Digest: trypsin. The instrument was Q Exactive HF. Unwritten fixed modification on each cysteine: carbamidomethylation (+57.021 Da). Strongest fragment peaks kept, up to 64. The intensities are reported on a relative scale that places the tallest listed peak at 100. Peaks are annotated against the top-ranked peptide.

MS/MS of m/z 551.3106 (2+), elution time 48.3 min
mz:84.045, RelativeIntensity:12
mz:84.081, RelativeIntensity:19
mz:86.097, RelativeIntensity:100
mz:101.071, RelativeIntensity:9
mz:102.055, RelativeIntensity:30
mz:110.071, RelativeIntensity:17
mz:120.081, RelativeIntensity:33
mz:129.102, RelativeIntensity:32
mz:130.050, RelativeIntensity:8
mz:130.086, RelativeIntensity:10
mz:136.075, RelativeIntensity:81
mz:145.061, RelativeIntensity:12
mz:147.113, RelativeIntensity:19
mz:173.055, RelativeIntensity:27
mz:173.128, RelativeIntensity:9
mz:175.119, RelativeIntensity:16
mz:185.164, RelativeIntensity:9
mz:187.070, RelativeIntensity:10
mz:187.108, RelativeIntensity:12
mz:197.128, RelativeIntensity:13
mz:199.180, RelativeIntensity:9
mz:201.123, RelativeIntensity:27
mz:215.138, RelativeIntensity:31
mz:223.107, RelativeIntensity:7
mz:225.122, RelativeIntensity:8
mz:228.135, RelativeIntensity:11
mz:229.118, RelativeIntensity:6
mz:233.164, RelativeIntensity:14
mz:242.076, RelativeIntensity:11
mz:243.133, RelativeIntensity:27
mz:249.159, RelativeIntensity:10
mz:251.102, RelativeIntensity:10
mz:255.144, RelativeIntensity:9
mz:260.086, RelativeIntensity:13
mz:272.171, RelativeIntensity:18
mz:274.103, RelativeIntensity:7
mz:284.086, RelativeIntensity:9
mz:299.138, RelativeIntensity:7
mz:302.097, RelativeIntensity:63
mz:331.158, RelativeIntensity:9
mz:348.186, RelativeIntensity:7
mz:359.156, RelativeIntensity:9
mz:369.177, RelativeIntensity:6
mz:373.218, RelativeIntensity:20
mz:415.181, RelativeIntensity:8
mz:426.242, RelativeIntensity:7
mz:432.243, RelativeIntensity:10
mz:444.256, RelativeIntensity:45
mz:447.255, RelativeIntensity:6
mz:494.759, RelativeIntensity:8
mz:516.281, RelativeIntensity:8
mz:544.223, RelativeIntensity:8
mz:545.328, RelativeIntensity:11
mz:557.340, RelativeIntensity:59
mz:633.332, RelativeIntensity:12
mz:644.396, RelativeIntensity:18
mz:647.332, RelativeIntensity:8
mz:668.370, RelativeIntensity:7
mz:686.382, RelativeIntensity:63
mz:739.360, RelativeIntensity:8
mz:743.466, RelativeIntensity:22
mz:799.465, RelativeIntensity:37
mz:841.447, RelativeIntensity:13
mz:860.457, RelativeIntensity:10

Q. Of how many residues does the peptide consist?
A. Its length is 11 residues.

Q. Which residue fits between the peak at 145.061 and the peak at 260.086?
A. The gap amounts to 115.025; the matching residue is aspartate (D) at residue mass 115.027.

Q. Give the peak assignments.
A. y1 +K (147.113); y4 +GVE (432.243); y5 +L (545.328); y6 +V (644.396); y7 +V (743.466); b2 +GS (145.061); b3 +D (260.086); b4 +V (359.156); y1-H2O (129.102); y1-NH3 (130.086); b3-H2O (242.076); a4 (331.158); imm(E-H2O) (84.045); imm(K-NH3) (84.081); imm(L/I) (86.097); imm(E) (102.055)

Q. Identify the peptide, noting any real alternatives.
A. GSDVVVLGVEK (0.99)
Likely interfering peptide: DGELEIATPR (2+), giving b2 (173.055); y1 (175.119); y2 (272.171); b3 (302.097); y3 (373.218); b4 (415.181); y4 (444.256); b5 (544.223); y5 (557.340); y6 (686.382); y7 (799.465)